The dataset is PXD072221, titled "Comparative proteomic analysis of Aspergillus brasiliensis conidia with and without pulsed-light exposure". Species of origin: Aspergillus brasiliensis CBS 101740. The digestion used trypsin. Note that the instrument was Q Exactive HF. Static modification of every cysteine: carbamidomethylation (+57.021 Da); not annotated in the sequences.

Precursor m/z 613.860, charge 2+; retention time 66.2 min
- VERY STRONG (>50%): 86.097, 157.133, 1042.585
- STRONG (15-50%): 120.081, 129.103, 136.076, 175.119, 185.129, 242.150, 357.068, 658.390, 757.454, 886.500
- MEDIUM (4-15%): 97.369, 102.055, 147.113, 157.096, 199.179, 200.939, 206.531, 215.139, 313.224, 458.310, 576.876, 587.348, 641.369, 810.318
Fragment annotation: y1 175.119 | y4 458.310 | y5 587.348 | y6 658.390 | y7 757.454 | y8 886.500 | y10 1042.585 | b2 185.129 | b3 242.150 | y6-NH3 641.369 | a2 157.133 | int GV-CO 129.103 | int GV 157.096 | immonium L/I 86.097 | immonium E 102.055
Proposed peptide: AIGVEVAEALVR (0.99)
Calculated monoisotopic mass: 1225.7030 Da
Share of listed intensity explained: 73%
Bond coverage: 8 of 11
Protein: Phosphoglycerate dehydrogenase (ASPBRDRAFT_184765, A0A1L9UB71)
Species: Aspergillus brasiliensis
Measured neutral mass: 1225.705 Da
Stretches of unproven order: A1-I2, A9-V11